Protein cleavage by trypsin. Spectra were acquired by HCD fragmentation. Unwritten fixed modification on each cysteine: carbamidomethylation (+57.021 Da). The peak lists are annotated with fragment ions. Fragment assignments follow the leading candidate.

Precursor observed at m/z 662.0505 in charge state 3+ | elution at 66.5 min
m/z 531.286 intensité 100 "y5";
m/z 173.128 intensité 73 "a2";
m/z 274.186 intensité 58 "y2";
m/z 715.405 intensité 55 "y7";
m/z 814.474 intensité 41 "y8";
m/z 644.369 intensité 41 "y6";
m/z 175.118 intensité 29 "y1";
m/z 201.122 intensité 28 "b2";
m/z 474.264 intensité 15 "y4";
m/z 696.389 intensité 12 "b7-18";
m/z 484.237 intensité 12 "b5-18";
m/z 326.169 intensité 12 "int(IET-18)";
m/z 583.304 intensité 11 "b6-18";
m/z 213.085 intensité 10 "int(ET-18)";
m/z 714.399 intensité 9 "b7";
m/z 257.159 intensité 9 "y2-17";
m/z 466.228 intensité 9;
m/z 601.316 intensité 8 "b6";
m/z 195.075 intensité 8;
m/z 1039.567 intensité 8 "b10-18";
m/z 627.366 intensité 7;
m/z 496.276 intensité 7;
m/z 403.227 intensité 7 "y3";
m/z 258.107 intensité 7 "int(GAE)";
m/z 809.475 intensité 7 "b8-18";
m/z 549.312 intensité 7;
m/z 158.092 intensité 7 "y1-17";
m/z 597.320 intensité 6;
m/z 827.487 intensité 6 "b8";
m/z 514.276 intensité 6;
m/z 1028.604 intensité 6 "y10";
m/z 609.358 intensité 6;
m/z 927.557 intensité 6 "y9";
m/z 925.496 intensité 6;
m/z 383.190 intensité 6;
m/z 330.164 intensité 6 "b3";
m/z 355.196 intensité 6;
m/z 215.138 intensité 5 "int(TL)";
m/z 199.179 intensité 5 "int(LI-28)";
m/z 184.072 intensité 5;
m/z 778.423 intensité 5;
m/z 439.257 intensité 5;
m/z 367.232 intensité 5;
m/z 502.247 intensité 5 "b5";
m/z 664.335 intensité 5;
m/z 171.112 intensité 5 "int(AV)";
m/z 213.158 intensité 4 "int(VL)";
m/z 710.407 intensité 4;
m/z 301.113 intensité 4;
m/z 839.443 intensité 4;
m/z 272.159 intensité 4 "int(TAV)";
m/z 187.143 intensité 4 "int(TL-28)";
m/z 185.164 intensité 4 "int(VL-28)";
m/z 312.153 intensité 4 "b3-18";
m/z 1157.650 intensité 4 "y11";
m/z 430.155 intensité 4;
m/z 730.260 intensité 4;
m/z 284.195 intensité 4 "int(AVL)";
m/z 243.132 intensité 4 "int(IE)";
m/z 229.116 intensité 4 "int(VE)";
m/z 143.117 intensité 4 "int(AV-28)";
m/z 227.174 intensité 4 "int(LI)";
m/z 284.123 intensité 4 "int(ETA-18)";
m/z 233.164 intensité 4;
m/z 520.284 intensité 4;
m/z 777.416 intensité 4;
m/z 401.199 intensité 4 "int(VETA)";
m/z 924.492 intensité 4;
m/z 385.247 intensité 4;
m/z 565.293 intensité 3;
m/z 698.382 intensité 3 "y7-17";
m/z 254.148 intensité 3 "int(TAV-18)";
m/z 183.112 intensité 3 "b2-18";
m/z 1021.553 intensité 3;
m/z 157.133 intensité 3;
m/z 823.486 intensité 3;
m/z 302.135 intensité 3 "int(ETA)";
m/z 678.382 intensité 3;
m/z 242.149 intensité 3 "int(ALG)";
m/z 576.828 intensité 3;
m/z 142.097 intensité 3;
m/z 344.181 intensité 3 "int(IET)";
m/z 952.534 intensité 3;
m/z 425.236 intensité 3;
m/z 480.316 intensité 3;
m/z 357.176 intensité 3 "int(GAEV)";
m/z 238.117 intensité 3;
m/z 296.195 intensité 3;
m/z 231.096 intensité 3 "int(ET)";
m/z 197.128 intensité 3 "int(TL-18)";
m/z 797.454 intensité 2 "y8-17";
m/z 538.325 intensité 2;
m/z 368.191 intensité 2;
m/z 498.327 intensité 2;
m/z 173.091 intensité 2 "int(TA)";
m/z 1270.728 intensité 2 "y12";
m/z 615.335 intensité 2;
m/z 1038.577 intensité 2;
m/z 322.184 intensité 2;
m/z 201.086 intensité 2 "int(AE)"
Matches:
  TVETAVLIETLVALGAEVR, 95%
PTMs: none
Elemental formula: C88H154N22O29
Backbone bonds with an ion: 16 of 18
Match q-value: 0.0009
Termini: one end was not made by the enzyme
Stretches of unproven order: T1-V2, T4-A5